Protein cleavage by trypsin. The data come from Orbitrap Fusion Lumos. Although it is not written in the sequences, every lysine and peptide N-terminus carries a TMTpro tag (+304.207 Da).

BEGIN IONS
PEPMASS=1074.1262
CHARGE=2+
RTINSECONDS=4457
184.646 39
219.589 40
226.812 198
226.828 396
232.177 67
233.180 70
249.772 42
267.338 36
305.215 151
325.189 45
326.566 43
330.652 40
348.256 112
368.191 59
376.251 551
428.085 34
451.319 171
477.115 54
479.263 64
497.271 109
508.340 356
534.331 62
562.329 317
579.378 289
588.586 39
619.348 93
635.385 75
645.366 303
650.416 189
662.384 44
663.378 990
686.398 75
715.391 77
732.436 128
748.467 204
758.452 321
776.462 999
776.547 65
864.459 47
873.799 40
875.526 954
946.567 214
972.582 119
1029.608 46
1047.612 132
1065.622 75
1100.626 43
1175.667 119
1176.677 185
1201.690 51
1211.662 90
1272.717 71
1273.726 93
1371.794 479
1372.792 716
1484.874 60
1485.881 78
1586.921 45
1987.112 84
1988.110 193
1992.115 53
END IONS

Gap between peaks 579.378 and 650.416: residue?
The spacing of 71.038 matches alanine (A), whose residue mass is 71.037.

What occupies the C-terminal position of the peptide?
Residue: lysine (K).

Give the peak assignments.
305.215: whole tag, 325.189: PVGA internal, 348.256: a1, 368.191: APQA internal, 376.251: b1, 451.319: y1, 497.271: PVGATA internal, 508.340: y2, 534.331: a2, 562.329: b2, 579.378: y3, 635.385: a3, 645.366: b3-H2O, 650.416: y4, 663.378: b3, 686.398: y12++, 748.467: a4, 758.452: b4-H2O, 776.462: b4, 875.526: y6, 946.567: y7, 972.582: b6, 1029.608: b7, 1047.612: y8, 1065.622: precursor-NH3++, 1175.667: y10, 1201.690: b9, 1272.717: b10, 1273.726: b10 13C, 1371.794: y12, 1372.792: y12 13C, 1484.874: y13, 1485.881: y13 13C

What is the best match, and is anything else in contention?
AWTIPVGATAPQAAGK
Confidence: 99%
Alternatives: none found

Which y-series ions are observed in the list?
y1, y2, y3, y4, y6, y7, y8, y10, y12 and y13.